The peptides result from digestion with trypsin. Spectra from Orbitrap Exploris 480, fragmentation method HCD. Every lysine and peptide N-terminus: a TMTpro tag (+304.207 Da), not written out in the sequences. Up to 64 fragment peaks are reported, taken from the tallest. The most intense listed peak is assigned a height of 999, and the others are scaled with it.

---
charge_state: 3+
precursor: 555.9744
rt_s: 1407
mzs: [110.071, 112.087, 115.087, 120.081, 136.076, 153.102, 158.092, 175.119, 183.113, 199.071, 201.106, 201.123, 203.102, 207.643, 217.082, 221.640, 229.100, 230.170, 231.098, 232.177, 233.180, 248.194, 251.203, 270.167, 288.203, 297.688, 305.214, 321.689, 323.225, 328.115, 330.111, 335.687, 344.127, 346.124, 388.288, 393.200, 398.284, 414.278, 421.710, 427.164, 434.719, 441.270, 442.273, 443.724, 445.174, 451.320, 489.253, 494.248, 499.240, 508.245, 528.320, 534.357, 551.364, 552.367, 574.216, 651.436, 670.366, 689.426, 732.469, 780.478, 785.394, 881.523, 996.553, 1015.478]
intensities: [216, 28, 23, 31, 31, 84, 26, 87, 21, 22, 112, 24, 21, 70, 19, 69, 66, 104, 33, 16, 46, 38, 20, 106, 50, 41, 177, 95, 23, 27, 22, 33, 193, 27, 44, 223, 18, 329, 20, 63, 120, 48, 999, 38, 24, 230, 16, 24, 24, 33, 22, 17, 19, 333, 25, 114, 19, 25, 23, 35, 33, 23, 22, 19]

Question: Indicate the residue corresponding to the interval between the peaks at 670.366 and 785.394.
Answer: The gap equals 115.028 and corresponds to aspartate (D), which has a residue mass of 115.027.

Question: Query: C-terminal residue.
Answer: The residue is lysine (K).

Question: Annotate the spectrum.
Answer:
ion	m/z
immonium H	110.071
internal-VT-H2O	183.113
internal-DT-H2O	199.071
internal-PM-CO	201.106
internal-VT	201.123
internal-TE-CO	203.102
internal-DT	217.082
b1^2	221.640
internal-PM	229.100
internal-TE	231.098
b2^2	270.167
tag ion	305.214
internal-DTE-H2O	328.115
b3^2	335.687
internal-PMD	344.127
internal-DTE	346.124
b4^2	393.200
a1	414.278
b5-H2O^2	434.719
y5^2	441.270
b1	442.273
b5^2	443.724
internal-PMDT	445.174
y1	451.320
b6-H2O^2	499.240
b6^2	508.245
y2-H2O	534.357
y2	552.367
internal-PMDTE	574.216
y3	651.436
b3	670.366
y4	780.478
b4	785.394
y5	881.523
y6	996.553
b6	1015.478

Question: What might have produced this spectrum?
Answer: HPMDTEVTK, confident